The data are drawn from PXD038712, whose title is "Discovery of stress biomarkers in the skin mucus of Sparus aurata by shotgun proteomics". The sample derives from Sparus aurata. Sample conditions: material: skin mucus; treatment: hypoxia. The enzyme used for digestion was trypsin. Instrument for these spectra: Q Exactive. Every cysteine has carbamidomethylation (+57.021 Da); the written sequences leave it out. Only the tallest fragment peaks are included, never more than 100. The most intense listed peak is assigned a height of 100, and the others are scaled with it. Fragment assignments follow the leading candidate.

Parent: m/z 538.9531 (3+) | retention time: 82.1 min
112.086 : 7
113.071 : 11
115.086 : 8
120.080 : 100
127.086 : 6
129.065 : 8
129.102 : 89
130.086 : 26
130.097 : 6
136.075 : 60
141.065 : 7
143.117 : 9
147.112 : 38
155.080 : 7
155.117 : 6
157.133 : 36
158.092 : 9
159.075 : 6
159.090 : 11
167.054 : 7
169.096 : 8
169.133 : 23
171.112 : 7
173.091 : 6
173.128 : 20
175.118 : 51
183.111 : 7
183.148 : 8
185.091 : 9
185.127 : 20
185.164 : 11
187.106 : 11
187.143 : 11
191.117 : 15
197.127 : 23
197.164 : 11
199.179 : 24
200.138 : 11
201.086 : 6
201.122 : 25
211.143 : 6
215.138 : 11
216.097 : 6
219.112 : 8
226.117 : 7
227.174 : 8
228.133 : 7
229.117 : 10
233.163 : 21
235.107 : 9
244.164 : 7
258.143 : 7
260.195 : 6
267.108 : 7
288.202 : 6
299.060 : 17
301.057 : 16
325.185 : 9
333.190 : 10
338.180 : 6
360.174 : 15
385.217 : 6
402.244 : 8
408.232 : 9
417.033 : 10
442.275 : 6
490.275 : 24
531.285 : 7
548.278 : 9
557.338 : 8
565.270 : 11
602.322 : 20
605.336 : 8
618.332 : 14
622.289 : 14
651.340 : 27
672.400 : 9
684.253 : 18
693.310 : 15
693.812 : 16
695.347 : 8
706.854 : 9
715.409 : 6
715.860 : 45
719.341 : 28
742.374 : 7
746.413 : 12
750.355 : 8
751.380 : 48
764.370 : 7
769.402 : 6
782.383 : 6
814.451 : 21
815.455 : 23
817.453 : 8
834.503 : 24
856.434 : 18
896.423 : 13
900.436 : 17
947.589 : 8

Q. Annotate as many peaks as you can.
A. [(175.118, "y1 +R"), (288.202, "y2 +L"), (402.244, "y3 +N"), (531.285, "y4 +E"), (602.322, "y5 +A"), (715.409, "y6 +L"), (651.340, "y11²⁺"), (715.860, "y12²⁺ +E"), (751.380, "y13²⁺ +A"), (185.127, "b2 +LA"), (900.436, "b8"), (158.092, "y1-NH3"), (385.217, "y3-NH3"), (706.854, "y12-H2O²⁺"), (742.374, "y13-H2O²⁺"), (157.133, "a2"), (112.086, "R-NH3 immonium")]

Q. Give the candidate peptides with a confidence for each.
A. {"LAETRAEELAENLR": "very high, 99%"}

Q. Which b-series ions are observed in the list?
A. b2 and b8.